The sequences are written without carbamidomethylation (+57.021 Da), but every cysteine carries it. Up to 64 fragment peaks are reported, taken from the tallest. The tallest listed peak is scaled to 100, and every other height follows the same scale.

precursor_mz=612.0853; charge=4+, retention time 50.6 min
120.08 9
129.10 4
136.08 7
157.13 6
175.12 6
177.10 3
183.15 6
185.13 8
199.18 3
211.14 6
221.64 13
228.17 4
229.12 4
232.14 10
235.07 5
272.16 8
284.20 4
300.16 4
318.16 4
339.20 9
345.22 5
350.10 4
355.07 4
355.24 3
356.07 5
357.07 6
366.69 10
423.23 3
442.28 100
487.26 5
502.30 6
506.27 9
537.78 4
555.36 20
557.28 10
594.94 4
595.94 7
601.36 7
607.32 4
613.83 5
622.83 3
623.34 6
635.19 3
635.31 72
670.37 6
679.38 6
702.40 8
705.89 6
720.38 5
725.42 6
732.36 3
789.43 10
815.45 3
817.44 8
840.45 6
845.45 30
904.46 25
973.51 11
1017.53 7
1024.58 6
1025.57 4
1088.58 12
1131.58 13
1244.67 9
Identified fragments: 136.08 is immonium Y | 157.13 is IA-CO internal | 175.12 is y_1 | 183.15 is PL-CO internal | 185.13 is IA internal | 211.14 is PL internal | 221.64 is y_4++ | 229.12 is ID internal | 232.14 is y_2 | 235.07 is SM(+15.99) internal | 272.16 is TGL internal | 284.20 is GLI internal | 300.16 is AID internal | 318.16 is b_5++ | 339.20 is PLQ internal | 345.22 is y_3 | 350.10 is DSM(+15.99) internal | 355.24 is GLIA internal | 366.69 is b_6++ | 423.23 is b_7++ | 442.28 is y_4 | 487.26 is b_8++ | 506.27 is b_4 | 537.78 is b_9++ | 555.36 is y_5 | 557.28 is b_10-H2O++ | 607.32 is a_5 | 613.83 is b_11-H2O++ | 622.83 is b_11++ | 635.31 is b_5 | 670.37 is b_12-H2O++ | 679.38 is b_12++ | 702.40 is y_6 | 705.89 is b_13-H2O++ | 789.43 is y_7 | 845.45 is b_7 | 904.46 is y_8 | 973.51 is b_8 | 1017.53 is y_9 | 1024.58 is y_10-CH4SO | 1088.58 is y_10 | 1131.58 is b_10 | 1244.67 is b_11
Top candidate: RSVYEPLQTGLIAIDSM(+15.99)IPIGR (confidence 0.99)
Chemical formula: C108H181N29O33S | Error: +1.0 ppm | Intensity explained: 83% | Cleavages seen: 18 of 21 | Source protein: ATP synthase subunit alpha, chloroplastic (atpA, P56757) | Residues the ladder does not order: R1-Y4

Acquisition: Organism: Arabidopsis thaliana. Recorded for this sample: strain: Col-0; genotype: wild type; material: thylakoid stroma lamellae fraction. The protease used was trypsin. These are HCD spectra acquired on Q Exactive.